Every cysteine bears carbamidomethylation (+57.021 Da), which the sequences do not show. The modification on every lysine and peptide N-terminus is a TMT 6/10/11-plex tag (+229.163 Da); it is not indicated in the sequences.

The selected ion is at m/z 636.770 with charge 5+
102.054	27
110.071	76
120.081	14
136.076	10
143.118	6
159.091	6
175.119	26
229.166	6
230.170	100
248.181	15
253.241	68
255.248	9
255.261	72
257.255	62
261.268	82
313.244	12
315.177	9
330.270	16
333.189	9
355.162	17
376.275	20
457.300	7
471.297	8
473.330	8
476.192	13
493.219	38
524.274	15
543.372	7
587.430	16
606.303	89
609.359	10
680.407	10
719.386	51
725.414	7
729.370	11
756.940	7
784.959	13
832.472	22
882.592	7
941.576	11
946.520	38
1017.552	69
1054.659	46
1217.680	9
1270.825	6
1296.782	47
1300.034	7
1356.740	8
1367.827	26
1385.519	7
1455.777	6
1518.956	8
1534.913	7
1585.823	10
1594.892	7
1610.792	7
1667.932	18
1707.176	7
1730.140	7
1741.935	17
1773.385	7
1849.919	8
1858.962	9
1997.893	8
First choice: KPGEAIIEAAETHKANLIICGTR
Conf.: near certain
Modified residues: only the fixed ones | Calculated mass: 3178.8105 Da | Intensity explained: 55% | Cleavages seen: 14 of 22 | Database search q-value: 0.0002 | Taxon: Mytilus galloprovincialis
Fragment assignments:
y1+ +R: 175.119
y3+ +GT: 333.189
y4+ +C: 493.219
y5+ +I: 606.303
y6+ +I: 719.386
y7+ +L: 832.472
y8+ +N: 946.520
y9+ +A: 1017.552
y13+: 1741.935
b1+ +K: 587.430
b5+: 941.576
b5++: 471.297
b6+ +I: 1054.659
b8+ +IE: 1296.782
b9+ +A: 1367.827
y3-H2O+: 315.177
y4-NH3+: 476.192
y12-H2O+: 1594.892
PGEA internal: 355.162
HKAN internal: 680.407
ETHK internal: 725.414
immonium E: 102.054
immonium H: 110.071
cleaved tag: 230.170

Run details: Sampled organism(s): Mytilus galloprovincialis. Experimental condition: run type: fraction series; material: gills; mixed conditions: control, solvent control (acetone) and TDCPP 10 µg/L at 7 and 28 days; extract: high pH reversed-phase peptide fraction; fraction: fraction 7. The proteins were cleaved with trypsin. Which instrument? LTQ Orbitrap Elite.